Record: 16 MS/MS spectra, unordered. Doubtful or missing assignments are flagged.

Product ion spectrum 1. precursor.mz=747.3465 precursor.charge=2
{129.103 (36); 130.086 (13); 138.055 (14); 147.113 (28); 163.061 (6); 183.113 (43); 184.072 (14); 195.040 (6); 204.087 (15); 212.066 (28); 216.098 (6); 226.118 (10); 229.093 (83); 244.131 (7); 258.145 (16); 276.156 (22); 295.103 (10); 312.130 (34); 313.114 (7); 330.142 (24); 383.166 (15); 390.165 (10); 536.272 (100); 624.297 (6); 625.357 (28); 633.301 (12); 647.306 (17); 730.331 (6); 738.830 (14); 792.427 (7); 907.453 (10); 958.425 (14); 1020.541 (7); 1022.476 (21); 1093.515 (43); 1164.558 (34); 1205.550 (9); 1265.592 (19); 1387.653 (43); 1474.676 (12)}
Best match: NNTAADDKQPYEK, secure, 99%
Chemical formula: C62H96N18O25 | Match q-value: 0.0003 | Residues the ladder does not order: K8-Q9, P10-Y11
Fragment matches: y(4)+ (536.272), b(2)+ (229.093), y(9)+ (1093.515), y(1)-H2O+ (129.103), y(10)+ (1164.558), b(3)-H2O+ (312.130), b(2)-NH3+ (212.066), y(1)+ (147.113), b(3)+ (330.142), y(2)+ (276.156), y(8)+ (1022.476), y(11)+ (1265.592), y(5)-NH3+ (647.306), y(2)-H2O+ (258.145), b(4)-H2O+ (383.166), prec-NH3++ (738.830), b(9)+ (958.425), y(1)-NH3+ (130.086), y(11)++ (633.301), y(7)+ (907.453), internal QP (226.118), internal PYE (390.165), internal DK (244.131), b(3)-NH3+ (313.114), y(6)+ (792.427), internal NT (216.098), y(11)-H2O++ (624.297)

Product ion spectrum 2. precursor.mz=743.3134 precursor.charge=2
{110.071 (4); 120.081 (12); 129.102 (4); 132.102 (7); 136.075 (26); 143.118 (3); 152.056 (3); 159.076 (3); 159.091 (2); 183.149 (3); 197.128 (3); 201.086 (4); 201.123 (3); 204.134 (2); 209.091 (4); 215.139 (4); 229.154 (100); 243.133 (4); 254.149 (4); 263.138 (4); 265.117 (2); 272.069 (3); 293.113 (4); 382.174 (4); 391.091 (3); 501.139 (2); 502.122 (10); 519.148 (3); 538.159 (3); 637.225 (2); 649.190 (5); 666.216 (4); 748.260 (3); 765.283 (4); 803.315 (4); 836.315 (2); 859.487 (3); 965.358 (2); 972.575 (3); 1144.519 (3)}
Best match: QC(+57.02)DDFVAEYEPL, secure, 99%
Chemical formula: C65H92N14O24S | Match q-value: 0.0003 | Residues the ladder does not order: Q1-D4, Y9-E10
Fragment matches: y(2)+ (229.154), Y immonium (136.075), F immonium (120.081), b(4)-NH3+ (502.122), y(1)+ (132.102), b(5)-NH3+ (649.190), internal EY (293.113), b(6)+ (765.283), b(5)+ (666.216), internal AE (201.086), internal C(+57.02)DD (391.091), internal C(+57.02)DDF (538.159), b(4)+ (519.148), b(6)-NH3+ (748.260), b(2)-NH3+ (272.069), b(4)-H2O+ (501.139), b(7)+ (836.315), b(8)+ (965.358), internal EY-CO (265.117)

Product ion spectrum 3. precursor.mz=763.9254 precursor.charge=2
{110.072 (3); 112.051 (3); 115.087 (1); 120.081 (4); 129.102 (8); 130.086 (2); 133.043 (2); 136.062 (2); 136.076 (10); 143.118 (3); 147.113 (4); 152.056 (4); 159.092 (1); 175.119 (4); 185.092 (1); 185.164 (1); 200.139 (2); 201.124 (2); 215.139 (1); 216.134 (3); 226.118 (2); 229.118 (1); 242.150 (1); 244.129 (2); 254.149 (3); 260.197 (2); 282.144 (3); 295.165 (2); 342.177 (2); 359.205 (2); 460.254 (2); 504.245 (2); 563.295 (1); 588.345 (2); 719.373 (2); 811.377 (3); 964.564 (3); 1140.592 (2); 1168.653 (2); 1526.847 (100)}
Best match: (+57.02)-SVYRPLNPLAPSR, outside chance, 35%
Fragment matches: prec+ (1526.847), Y immonium (136.076), y(1)+ (175.119), a(2)+ (216.134), y(9)+ (964.564), b(2)+ (244.129), y(3)-NH3+ (342.177), b(2)-H2O+ (226.118), y(3)+ (359.205), b(10)+ (1168.653), b(4)+ (563.295)

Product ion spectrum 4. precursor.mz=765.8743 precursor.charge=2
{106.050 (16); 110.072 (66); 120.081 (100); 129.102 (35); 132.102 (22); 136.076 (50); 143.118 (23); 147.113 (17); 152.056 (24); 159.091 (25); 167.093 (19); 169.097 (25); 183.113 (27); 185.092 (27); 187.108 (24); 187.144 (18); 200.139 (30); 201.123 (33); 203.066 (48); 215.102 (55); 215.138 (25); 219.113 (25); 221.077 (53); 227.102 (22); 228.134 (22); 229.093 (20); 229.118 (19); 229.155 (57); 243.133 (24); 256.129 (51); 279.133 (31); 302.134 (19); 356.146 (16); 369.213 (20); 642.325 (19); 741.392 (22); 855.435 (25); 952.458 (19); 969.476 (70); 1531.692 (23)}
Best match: SPAISWVNNLEVDS, secure, 99%
Chemical formula: C67H103N17O24 | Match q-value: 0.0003 | Residues the ladder does not order: S1-P2, S5-W6, L10-V12
Fragment matches: b(9)+ (969.476), y(2)+ (221.077), b(3)+ (256.129), y(2)-H2O+ (203.066), b(2)+ (185.092), b(8)+ (855.435), W immonium (159.091), a(3)+ (228.134), b(7)+ (741.392), b(4)+ (369.213), b(6)+ (642.325), b(9)-NH3+ (952.458), y(3)-H2O+ (302.134), y(1)+ (106.050)

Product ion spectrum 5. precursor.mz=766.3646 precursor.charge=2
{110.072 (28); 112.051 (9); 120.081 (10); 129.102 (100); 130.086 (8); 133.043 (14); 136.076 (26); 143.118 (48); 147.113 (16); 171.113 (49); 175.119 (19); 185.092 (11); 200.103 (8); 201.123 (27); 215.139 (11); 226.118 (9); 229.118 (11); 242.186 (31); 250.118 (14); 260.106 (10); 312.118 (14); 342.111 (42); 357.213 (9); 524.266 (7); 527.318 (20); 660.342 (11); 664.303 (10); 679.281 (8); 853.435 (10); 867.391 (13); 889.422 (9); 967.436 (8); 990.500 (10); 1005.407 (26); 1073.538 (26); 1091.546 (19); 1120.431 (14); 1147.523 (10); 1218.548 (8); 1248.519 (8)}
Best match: AVLKDPNDHTVC(+57.02)Y, secure, 99%
Chemical formula: C66H102N18O22S | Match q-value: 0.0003 | Residues the ladder does not order: A1-V2, P6-D8, C12-Y13
Fragment matches: b(2)+ (171.113), a(2)+ (143.118), y(2)+ (342.111), internal LK (242.186), H immonium (110.072), internal TV (201.123), Y immonium (136.076), b(10)-H2O+ (1073.538), y(8)+ (1005.407), b(5)+ (527.318), b(10)+ (1091.546), C(cam) immonium (133.043), y(9)+ (1120.431), b(8)+ (853.435), b(9)+ (990.500), internal VC(+57.02) (260.106), internal PNDHTV (664.303), internal LKD (357.213), y(5)+ (679.281), y(10)+ (1248.519)

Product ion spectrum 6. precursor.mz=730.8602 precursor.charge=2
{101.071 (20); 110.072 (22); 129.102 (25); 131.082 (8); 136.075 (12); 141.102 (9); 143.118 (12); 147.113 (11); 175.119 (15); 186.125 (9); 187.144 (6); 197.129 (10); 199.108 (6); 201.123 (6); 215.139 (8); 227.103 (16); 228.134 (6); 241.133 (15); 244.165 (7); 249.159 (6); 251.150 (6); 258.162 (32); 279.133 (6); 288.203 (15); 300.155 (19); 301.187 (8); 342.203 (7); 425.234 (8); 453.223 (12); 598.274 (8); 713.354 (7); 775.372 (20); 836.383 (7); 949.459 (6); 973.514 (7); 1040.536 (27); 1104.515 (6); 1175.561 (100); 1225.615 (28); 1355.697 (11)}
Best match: WVPEITHH(+57.02)C(+57.02)PK, favoured, 70%
Fragment matches: y(9)+ (1175.561), a(2)+ (258.162), y(1)-H2O+ (129.102), H immonium (110.072), y(1)+ (147.113), y(4)+ (598.274), y(2)+ (244.165), y(6)+ (836.383), y(7)+ (949.459)

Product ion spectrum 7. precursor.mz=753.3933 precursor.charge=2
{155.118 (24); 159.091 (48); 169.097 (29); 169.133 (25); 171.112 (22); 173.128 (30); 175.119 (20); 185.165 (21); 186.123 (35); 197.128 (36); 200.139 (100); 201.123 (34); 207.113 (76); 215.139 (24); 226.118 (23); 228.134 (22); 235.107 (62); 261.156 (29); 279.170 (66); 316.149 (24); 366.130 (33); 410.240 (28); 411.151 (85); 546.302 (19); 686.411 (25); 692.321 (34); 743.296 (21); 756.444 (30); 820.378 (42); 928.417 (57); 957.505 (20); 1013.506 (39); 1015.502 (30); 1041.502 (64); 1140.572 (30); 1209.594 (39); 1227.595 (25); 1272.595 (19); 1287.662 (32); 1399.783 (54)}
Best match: LGKPEDC(+57.02)AGIVSFL, favoured, 70%
Fragment matches: y(2)+ (279.170), b(10)+ (1041.502), b(9)+ (928.417), b(12)-H2O+ (1209.594), a(10)+ (1013.506), b(11)+ (1140.572), b(12)+ (1227.595), b(2)+ (171.112)

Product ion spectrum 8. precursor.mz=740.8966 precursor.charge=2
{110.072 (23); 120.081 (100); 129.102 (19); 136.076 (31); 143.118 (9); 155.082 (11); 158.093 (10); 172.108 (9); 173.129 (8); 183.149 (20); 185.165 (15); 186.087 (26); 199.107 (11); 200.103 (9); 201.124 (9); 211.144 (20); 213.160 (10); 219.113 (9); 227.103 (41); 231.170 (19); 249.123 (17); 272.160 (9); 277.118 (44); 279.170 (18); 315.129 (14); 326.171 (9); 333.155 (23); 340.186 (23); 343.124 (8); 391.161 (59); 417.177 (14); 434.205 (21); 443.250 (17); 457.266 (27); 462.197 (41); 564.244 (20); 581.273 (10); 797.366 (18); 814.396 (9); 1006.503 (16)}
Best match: QAEEEKVPLPELV, favoured, 75%
Fragment matches: y(4)+ (457.266), y(2)+ (231.170), b(7)-NH3+ (797.366), b(9)-H2O+ (1006.503), y(2)-H2O+ (213.160), b(7)+ (814.396), b(2)+ (200.103), a(2)+ (172.108)

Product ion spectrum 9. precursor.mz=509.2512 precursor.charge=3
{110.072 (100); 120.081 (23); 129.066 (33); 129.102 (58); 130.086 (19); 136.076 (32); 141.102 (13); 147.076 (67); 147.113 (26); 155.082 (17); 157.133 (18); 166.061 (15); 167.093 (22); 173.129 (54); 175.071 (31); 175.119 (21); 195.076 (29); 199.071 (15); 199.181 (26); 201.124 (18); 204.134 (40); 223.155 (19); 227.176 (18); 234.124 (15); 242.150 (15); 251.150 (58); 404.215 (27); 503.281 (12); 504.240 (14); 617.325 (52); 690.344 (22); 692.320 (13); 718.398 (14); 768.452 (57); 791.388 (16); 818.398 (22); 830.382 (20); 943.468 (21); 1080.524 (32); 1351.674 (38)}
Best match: SSSALHITDC(+57.02)H(+57.02)LK, outside chance, 30%; or SSSALHITD(+57.02)C(+57.02)HLK, outside chance, 5%
Too few site-determining ions to place the modification firmly.
Fragment matches (top candidate): H immonium (110.072), a(2)+ (147.076), y(1)-H2O+ (129.102), y(11)+ (1351.674), y(8)+ (1080.524), b(2)+ (175.071), y(1)+ (147.113), y(7)+ (943.468), y(6)+ (830.382), y(1)-NH3+ (130.086)

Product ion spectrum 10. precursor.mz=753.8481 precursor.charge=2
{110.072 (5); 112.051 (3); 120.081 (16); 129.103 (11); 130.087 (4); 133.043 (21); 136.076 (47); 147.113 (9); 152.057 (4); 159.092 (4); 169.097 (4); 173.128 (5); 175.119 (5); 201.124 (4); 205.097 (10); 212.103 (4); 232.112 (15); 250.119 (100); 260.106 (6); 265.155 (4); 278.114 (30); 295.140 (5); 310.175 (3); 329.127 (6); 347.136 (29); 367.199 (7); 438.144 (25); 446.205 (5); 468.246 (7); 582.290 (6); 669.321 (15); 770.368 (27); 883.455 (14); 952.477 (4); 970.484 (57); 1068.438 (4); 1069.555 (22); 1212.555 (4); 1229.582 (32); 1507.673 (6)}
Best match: (+57.02)-GYC(+57.02)VSLTSNTGYK, uncertain, 60%
Fragment matches: a(2)+ (250.119), y(9)+ (970.484), Y immonium (136.076), y(11)+ (1229.582), b(2)+ (278.114), y(7)+ (770.368), b(3)+ (438.144), y(10)+ (1069.555), C(cam) immonium (133.043), y(6)+ (669.321), y(8)+ (883.455), y(1)-H2O+ (129.103), y(1)+ (147.113), y(4)+ (468.246), y(3)+ (367.199), y(5)+ (582.290), b(2)-H2O+ (260.106), internal SL-CO (173.128), y(9)-H2O+ (952.477), y(1)-NH3+ (130.087), internal SL (201.124), y(11)-NH3+ (1212.555), y(2)+ (310.175)

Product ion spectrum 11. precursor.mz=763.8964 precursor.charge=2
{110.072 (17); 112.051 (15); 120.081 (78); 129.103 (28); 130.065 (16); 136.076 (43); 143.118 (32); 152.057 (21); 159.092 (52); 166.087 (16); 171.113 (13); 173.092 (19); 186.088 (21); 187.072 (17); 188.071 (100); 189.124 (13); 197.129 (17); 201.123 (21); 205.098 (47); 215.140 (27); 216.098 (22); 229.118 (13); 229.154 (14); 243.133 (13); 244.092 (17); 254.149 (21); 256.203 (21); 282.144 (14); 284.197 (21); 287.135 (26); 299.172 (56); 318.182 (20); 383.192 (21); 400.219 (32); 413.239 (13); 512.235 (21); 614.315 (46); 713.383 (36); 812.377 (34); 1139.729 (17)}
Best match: QGIVPAGLTENELW, uncertain, 55%
Fragment matches: b(3)+ (299.172), W immonium (159.092), y(1)+ (205.098), b(2)+ (186.088), y(2)+ (318.182), b(3)-NH3+ (282.144)

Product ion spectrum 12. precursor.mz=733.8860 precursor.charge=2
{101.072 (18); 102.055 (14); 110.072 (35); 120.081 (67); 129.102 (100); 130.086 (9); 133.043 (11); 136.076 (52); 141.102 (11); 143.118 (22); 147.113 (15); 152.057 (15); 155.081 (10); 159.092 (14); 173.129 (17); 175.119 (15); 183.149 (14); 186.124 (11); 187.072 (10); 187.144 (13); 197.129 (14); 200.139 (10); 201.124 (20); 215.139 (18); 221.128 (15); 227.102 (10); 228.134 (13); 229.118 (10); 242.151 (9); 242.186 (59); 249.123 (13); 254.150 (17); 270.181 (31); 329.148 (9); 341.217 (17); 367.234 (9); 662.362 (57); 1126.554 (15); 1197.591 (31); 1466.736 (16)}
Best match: (+57.02)-VLATTFDPYLGGR, uncertain, 40%
Fragment matches: a(1)+ (129.102), F immonium (120.081), a(2)+ (242.186), y(6)+ (662.362), Y immonium (136.076), y(11)+ (1197.591), b(2)+ (270.181), b(3)+ (341.217), y(1)+ (175.119), y(10)+ (1126.554), internal TF-CO (221.128), internal LGG (228.134), internal TF (249.123)

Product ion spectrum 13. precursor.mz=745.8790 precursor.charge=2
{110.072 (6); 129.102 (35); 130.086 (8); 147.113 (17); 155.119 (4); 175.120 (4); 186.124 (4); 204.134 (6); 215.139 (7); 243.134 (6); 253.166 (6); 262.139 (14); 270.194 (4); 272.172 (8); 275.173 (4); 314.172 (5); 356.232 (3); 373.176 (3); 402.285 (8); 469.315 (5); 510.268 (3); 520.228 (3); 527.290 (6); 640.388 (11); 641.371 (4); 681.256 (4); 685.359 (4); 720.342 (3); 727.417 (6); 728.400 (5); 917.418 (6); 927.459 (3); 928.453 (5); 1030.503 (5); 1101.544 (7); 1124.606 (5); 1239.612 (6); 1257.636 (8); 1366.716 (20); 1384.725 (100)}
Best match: no confident match

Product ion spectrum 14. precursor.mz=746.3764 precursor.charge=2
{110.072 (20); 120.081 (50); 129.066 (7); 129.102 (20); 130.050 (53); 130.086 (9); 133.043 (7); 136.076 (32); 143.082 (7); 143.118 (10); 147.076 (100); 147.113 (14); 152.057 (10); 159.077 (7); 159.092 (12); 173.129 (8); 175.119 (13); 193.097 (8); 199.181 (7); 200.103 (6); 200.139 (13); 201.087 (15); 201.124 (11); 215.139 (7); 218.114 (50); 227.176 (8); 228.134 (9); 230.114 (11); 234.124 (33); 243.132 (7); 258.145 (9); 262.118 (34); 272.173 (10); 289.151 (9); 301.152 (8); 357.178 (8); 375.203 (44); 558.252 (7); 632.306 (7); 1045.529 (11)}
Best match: NFILDQTNVSAAAQ, probable, 90%
Chemical formula: C64H102N18O23 | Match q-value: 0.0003 | Residues the ladder does not order: N1-F2, L4-V9, S10-A11
Fragment matches: y(1)+ (147.076), y(1)-NH3+ (130.050), y(2)+ (218.114), F immonium (120.081), b(3)+ (375.203), b(2)+ (262.118), a(2)+ (234.124), y(2)-NH3+ (201.087), b(9)+ (1045.529), internal QT (230.114), y(3)+ (289.151), internal VSA (258.145), internal NVS (301.152), internal LDQ (357.178), internal IL (227.176), internal IL-CO (199.181), internal SA (159.077), y(1)-H2O+ (129.066), internal AA (143.082), y(2)-H2O+ (200.103)

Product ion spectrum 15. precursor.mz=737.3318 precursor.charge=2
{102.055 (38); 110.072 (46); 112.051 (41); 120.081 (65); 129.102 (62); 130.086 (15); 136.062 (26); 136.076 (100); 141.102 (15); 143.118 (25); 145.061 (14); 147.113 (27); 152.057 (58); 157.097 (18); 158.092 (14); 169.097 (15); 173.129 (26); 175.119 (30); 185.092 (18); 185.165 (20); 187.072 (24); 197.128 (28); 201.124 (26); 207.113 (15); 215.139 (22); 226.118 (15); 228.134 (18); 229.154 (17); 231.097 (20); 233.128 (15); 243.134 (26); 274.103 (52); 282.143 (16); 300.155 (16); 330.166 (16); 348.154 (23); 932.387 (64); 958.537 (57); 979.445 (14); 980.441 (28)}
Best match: EGLELPEDEEE(+57.02)K, outside chance, 10%; or EGLELPEDEE(+57.02)EK, outside chance, 10%; or EGLELPEDE(+57.02)EEK, outside chance, 10%; or EGLELPE(+57.02)DEEEK, outside chance, 5%
Too few site-determining ions to place the modification firmly.
Fragment matches (top candidate): y(7)+ (932.387), y(1)-H2O+ (129.102), a(1)+ (102.055), y(1)+ (147.113), b(2)+ (187.072), b(3)-H2O+ (282.143), b(3)+ (300.155), y(1)-NH3+ (130.086)

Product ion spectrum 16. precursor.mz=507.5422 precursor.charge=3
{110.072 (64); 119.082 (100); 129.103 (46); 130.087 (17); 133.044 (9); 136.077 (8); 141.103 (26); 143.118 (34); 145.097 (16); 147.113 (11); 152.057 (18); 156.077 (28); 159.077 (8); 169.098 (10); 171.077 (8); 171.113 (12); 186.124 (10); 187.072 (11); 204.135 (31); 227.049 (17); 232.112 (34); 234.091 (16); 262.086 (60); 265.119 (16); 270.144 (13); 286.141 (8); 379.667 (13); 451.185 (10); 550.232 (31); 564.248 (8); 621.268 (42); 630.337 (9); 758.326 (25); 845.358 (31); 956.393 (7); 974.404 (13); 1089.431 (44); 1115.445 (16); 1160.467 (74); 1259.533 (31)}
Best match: TC(+57.02)VADESHAGC(+57.02)E(+57.02)K, favoured, 70%
Fragment matches: y(10)+ (1160.467), H immonium (110.072), b(2)+ (262.086), y(1)-H2O+ (129.103), y(9)+ (1089.431), y(5)+ (621.268), internal VA-CO (143.118), y(11)+ (1259.533), y(7)+ (845.358), y(4)+ (550.232), y(6)+ (758.326), y(1)-NH3+ (130.087), a(2)+ (234.091), y(8)+ (974.404), y(6)++ (379.667), internal VA (171.113), y(1)+ (147.113), internal AD (187.072), C(cam) immonium (133.044), internal AD-CO (159.077), internal VAD (286.141), y(8)-H2O+ (956.393)

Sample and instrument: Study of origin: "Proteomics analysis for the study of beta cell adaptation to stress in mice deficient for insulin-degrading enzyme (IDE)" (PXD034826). The biological source of the sample is Mus musculus. Protein digestion was performed with trypsin. The mass spectrometer used for acquisition was timsTOF. The peak lists were processed by MaxQuant, which moves fragments of known charge to their 1+ m/z.